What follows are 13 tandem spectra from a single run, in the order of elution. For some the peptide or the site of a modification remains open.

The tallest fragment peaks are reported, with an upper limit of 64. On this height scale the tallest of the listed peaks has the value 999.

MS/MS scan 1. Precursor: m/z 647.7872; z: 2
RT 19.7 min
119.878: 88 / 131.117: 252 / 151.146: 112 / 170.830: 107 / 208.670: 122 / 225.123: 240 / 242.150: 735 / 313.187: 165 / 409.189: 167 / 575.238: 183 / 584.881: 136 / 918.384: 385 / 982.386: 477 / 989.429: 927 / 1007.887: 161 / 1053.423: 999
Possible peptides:
- IQASQQDDSM(+15.99)R, probability 0.90
Marked peaks:
225.123,b2-NH3+
242.150,b2+
313.187,b3+
409.189,y3+
575.238,y5-CH4SO+
918.384,y8-CH4SO+
982.386,y8+
989.429,y9-CH4SO+
1053.423,y9+

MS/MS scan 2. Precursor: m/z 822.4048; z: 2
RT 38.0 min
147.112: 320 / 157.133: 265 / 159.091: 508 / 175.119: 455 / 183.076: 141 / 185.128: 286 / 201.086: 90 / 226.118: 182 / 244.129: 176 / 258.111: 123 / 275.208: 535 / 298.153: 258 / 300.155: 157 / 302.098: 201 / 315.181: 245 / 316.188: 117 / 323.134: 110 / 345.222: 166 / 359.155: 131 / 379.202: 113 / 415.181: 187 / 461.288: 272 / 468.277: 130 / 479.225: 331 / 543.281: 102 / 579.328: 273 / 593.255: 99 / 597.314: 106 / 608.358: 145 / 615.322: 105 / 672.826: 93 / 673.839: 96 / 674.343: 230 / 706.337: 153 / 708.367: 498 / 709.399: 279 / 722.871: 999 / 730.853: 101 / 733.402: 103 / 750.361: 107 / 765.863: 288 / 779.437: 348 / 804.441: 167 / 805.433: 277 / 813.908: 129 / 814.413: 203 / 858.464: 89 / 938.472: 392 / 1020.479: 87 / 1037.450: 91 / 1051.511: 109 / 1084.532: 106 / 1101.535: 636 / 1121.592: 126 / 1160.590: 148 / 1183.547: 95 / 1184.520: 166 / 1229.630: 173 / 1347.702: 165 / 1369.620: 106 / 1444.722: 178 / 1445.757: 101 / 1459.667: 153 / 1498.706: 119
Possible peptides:
- AIDDNQEM(+15.99)PPNKKK, probability 0.90
Marked peaks:
147.112,y1+
157.133,a2+
185.128,b2+
275.208,y2+
300.155,b3+
415.181,b4+
615.322,y10++
672.826,y11++
1229.630,y10+
1369.620,b12+
1459.667,y12+

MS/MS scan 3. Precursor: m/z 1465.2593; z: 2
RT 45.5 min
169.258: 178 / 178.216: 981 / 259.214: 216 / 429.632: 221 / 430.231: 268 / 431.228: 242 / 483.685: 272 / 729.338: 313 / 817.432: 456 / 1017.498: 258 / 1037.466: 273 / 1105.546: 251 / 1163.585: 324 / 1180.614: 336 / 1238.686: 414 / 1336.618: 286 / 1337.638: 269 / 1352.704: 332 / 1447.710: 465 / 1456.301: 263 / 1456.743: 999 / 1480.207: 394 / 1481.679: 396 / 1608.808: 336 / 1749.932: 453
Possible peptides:
- QTFTHNPLLQPGKDNPPNIPSSSSKPK, probability 0.60
Marked peaks:
729.338,b6+
817.432,y8+
1163.585,b10-NH3+
1180.614,b10+
1238.686,y12+
1352.704,y13+
1456.743,prec-NH3++
1749.932,y17+

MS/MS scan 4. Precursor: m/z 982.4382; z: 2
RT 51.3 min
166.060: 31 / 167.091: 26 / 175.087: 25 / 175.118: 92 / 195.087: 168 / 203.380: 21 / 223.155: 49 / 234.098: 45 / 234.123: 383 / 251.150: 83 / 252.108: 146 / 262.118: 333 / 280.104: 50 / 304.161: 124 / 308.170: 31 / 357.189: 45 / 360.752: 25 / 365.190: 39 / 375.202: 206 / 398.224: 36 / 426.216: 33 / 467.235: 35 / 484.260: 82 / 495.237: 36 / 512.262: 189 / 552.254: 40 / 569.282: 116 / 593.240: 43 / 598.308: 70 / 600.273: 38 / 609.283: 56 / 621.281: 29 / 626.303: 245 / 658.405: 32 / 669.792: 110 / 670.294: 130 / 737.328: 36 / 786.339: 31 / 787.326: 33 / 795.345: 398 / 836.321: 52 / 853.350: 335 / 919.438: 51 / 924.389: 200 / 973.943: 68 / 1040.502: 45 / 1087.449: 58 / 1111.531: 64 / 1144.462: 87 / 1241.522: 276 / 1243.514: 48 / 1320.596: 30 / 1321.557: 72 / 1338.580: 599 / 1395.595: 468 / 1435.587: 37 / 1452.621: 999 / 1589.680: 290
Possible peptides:
- NFIHGGPPGYAPYC(+57.02)EER, probability 0.99
Marked peaks:
167.091,internal HG-CO
175.118,y1+
195.087,internal HG
223.155,internal IH-CO
234.123,a2+
251.150,internal IH
252.108,internal HGG
262.118,b2+
304.161,y2+
308.170,internal IHG
357.189,b3-H2O+
365.190,internal IHGG
375.202,b3+
495.237,b4-NH3+
512.262,b4+
552.254,b5-NH3+
569.282,b5+
593.240,y4+
598.308,a6+
609.283,b6-NH3+
626.303,b6+
669.792,y11++
670.294,y11++ isotope
786.339,y14-H2O++
795.345,y14++
836.321,y6-NH3+
853.350,y6+
924.389,y7+
1040.502,b10+
1087.449,y8+
1111.531,b11+
1144.462,y9+
1241.522,y10+
1321.557,y11-NH3+
1338.580,y11+
1395.595,y12+
1435.587,y13-NH3+
1452.621,y13+
1589.680,y14+

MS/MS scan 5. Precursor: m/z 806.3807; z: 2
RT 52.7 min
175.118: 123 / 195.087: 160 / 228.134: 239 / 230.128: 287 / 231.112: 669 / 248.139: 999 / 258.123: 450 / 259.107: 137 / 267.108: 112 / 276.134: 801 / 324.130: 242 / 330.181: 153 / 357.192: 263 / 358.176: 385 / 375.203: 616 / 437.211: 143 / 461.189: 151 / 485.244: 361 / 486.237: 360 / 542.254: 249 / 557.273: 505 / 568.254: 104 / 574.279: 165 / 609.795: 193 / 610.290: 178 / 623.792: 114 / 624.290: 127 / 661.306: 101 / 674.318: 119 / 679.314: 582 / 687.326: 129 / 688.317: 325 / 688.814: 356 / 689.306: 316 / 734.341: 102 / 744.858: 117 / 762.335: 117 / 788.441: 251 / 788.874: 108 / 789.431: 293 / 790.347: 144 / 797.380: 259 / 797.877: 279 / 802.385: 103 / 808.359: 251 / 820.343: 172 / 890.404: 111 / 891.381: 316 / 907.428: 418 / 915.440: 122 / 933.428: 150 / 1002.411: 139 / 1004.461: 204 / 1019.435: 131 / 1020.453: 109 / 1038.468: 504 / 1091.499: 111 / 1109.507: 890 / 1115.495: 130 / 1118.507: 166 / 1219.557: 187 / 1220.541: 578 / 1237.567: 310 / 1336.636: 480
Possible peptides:
- QFVQAMVEHGHELS, probability 0.99
Marked peaks:
195.087,internal HG
228.134,internal VQ
248.139,a2+
258.123,b2-H2O+
259.107,b2-NH3+
267.108,internal EH
276.134,b2+
324.130,internal EHG
357.192,b3-H2O+
358.176,b3-NH3+
375.203,b3+
461.189,internal EHGH
486.237,b4-NH3+
542.254,y5+
557.273,b5-NH3+
610.290,y11-H2O++
623.792,b11-H2O++
624.290,b11-NH3++
661.306,y6-H2O+
679.314,y6+
687.326,b6-H2O+
688.317,b6-NH3+
688.814,b12-NH3++
744.858,b13-H2O++
790.347,y7-H2O+
797.380,prec-H2O++
797.877,prec-NH3++
808.359,y7+
907.428,y8+
915.440,b8-H2O+
1020.453,y9-H2O+
1038.468,y9+
1091.499,y10-H2O+
1109.507,y10+
1219.557,y11-H2O+
1220.541,y11-NH3+
1237.567,y11+
1336.636,y12+

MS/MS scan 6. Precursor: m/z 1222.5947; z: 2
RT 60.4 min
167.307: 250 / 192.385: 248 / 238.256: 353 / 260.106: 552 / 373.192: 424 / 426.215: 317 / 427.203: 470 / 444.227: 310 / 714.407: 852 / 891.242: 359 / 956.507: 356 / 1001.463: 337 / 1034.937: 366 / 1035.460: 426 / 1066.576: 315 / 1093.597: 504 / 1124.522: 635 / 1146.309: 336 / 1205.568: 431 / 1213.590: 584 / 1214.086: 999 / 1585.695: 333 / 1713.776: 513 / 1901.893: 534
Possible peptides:
- QMIAVADENQNHHLEPEEVLK, probability 0.90
Marked peaks:
260.106,b2+
373.192,b3+
426.215,b4-H2O+
427.203,b4-NH3+
444.227,b4+
714.407,y6+
1034.937,b18-NH3++
1093.597,y9+
1213.590,prec-H2O++
1214.086,prec-NH3++
1713.776,b15-NH3+
1901.893,y16+

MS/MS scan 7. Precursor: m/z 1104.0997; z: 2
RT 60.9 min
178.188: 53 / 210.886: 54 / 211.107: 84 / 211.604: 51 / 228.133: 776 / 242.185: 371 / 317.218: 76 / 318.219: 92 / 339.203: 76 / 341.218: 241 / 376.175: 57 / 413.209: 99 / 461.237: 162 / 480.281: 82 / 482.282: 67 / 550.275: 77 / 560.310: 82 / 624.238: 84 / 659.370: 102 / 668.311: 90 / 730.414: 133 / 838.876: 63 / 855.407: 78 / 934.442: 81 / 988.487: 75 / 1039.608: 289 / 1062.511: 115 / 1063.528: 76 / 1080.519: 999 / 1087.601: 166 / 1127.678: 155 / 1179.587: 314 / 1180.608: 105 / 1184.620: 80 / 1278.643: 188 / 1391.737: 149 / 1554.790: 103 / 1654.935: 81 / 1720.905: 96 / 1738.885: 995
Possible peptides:
- INLKPSYLVVPQTGFHHEK, probability 0.99
Marked peaks:
211.107,b2-NH3+
228.133,b2+
242.185,internal LK
341.218,b3+
413.209,y3+
461.237,internal PSYL
550.275,y4+
560.310,internal PSYLV
659.370,internal PSYLVV
668.311,internal PQTGFH
855.407,y7+
1062.511,y9-H2O+
1080.519,y9+
1127.678,b10+
1179.587,y10+
1278.643,y11+
1391.737,y12+
1554.790,y13+
1738.885,y15+

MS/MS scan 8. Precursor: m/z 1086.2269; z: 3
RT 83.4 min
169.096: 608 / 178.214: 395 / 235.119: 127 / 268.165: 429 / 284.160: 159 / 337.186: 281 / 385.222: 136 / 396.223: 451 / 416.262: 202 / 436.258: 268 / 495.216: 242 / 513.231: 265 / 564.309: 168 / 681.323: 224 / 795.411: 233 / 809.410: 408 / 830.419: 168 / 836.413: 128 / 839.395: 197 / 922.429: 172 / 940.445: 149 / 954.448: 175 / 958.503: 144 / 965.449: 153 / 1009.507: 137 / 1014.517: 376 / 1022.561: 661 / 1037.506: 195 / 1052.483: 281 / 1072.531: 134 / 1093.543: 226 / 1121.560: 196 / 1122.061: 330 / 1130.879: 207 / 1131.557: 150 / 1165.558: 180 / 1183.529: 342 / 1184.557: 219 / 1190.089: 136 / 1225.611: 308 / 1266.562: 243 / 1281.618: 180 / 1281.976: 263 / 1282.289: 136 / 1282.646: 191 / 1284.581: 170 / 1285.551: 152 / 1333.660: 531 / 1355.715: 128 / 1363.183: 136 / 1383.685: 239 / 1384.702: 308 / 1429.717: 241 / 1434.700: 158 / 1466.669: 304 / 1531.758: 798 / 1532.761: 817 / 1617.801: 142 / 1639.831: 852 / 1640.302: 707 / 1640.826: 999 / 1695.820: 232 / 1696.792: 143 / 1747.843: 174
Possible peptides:
- RLDSC(+57.02)GKPGELGLPHPLSTGGLPVASEDGALR, probability 0.90
Marked peaks:
268.165,internal GLP
385.222,b3+
416.262,y4+
564.309,y11++
809.410,b15++
954.448,b9-NH3+
1014.517,y10+
1022.561,y21++
1355.715,a13+
1383.685,b13+
1384.702,y28-NH3++
1429.717,y15+
1532.761,b31-H2O++
1617.801,b15+

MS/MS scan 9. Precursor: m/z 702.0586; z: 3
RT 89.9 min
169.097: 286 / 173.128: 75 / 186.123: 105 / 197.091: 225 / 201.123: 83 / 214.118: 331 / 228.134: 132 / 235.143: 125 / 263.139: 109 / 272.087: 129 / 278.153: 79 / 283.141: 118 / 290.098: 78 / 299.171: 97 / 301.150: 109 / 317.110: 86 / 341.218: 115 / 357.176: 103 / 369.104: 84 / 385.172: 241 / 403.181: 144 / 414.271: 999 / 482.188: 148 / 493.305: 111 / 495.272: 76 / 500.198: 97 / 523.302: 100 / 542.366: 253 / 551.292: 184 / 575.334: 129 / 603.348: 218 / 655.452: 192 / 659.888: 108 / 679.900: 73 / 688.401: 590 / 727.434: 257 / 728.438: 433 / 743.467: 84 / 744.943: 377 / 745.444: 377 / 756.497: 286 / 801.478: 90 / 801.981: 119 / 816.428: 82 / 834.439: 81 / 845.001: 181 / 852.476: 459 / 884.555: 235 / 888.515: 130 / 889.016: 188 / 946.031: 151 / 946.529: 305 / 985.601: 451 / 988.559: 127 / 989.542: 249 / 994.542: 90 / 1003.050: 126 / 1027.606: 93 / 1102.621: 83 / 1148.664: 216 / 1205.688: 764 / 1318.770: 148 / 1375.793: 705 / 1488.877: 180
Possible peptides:
- VLQEPLLHDIRKSVDWR, probability 0.60
Marked peaks:
341.218,b3+
946.529,y7+
994.542,y16-NH3++
1003.050,y16++

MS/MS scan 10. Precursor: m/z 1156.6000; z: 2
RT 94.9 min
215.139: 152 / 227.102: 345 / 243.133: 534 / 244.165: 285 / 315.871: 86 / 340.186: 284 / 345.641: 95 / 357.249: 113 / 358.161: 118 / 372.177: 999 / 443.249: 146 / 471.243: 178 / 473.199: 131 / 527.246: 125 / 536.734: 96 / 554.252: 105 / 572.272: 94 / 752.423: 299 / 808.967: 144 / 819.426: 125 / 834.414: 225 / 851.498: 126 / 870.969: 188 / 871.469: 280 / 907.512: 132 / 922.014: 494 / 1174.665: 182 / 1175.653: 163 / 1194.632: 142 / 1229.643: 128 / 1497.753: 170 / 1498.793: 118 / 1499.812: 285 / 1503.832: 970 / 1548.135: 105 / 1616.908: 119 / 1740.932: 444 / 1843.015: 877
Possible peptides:
- VSQDAAPGSPLDKLVSSTSDLPK, probability 0.90
Marked peaks:
244.165,y2+
357.249,y3+
554.252,b6-H2O+
572.272,b6+
834.414,y8+
870.969,y17++
871.469,y17++ isotope
1174.665,y11+
1499.812,y14+
1740.932,y17+
Further peaks fit a co-eluting peptide: IEEVPELPLVVEDKVEGYKK/2 at m/z 1157.13, with b2+ 243.133, b3+ 372.177, b4+ 471.243, y7+ 851.498, y10+ 1194.632, y13+ 1503.832, y16+ 1843.015

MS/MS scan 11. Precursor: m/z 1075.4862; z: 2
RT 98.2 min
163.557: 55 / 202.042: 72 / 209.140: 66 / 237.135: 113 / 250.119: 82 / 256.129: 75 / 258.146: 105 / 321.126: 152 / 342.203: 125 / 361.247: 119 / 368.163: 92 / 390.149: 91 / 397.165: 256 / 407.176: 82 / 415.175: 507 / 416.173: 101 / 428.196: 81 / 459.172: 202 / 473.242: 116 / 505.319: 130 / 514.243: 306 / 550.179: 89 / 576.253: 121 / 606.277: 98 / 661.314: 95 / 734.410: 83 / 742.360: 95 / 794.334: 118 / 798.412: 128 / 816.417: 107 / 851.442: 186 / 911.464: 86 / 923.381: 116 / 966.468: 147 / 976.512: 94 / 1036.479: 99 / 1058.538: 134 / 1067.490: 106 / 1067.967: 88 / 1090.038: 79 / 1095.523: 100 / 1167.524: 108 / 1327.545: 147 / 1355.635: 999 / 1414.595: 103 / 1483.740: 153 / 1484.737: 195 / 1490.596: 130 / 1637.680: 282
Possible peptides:
- (+42.01)-MFSC(+57.02)VKPYEDQNYSALR, probability 0.90
Marked peaks:
321.126,b2+
390.149,b3-H2O+
550.179,b4-H2O+
742.360,y12++
851.442,y7+
923.381,b15-NH3++
966.468,y8+
1095.523,y9+
1355.635,y11+
1483.740,y12+
1484.737,y12+ isotope
Further peaks fit a co-eluting peptide: NYHVFYC(+57.02)MLEGMSEDQK/2 at m/z 1075.95, with b3+ 415.175, b4+ 514.243, y5+ 606.277, b5+ 661.314, y11+ 1327.545, b11+ 1414.595, y12+ 1490.596, y13+ 1637.680

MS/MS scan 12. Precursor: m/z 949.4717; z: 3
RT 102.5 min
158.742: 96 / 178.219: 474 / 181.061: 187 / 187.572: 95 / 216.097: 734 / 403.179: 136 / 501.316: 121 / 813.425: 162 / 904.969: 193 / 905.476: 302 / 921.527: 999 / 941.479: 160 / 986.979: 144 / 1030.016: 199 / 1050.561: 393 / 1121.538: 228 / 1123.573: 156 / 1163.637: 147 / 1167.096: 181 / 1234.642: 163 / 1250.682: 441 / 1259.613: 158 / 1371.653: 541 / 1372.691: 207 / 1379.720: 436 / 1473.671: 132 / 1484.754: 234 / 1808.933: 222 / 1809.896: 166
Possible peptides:
- SQLGESSVSYPNIIHIDSENLSETVK, probability 0.90
Marked peaks:
216.097,b2+
403.179,internal ESSV
904.969,y16++
905.476,y16++ isotope
1030.016,y18++
1121.538,y10+
1259.613,y23++
1484.754,y13+
1808.933,y16+
Further peaks fit a co-eluting peptide: WSFVESLEPSHVVQVR/2 at m/z 949.99, with y4+ 501.316, y8+ 921.527, y9+ 1050.561, y11+ 1250.682, y12+ 1379.720

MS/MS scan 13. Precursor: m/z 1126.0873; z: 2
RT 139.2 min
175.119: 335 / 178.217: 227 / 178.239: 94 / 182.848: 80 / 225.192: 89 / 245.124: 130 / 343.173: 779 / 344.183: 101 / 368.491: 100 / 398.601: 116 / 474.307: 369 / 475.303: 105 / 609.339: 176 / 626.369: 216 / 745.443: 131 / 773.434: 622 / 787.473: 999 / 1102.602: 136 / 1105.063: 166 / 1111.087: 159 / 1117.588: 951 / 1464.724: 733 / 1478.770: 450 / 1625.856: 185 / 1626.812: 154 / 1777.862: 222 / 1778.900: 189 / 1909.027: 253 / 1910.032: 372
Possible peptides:
- RADVLAFPSSGFTDLAEIVSR, probability 0.90
Marked peaks:
175.119,y1+
245.124,y2-NH3+
343.173,b3+
474.307,y4+
609.339,b6-NH3+
626.369,b6+
745.443,a7+
773.434,b7+
787.473,y7+
1117.588,prec-NH3++
1464.724,b14+
1478.770,y14+
1625.856,y15+
1777.862,b17+
1909.027,y18+
1910.032,y18+ isotope

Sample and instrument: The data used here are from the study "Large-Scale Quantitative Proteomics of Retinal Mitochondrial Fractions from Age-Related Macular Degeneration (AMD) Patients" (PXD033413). Sampled organism(s): Homo sapiens. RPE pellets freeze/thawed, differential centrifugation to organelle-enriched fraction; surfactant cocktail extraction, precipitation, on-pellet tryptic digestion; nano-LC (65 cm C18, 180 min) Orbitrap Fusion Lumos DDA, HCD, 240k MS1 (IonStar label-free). Experimental condition: material: retinal pigment epithelium, organelle-enriched fraction; clinical group: early AMD (Minnesota Grading System stage 2). The protein sample was treated with trypsin for digestion. The peptides were measured on Orbitrap Fusion Lumos.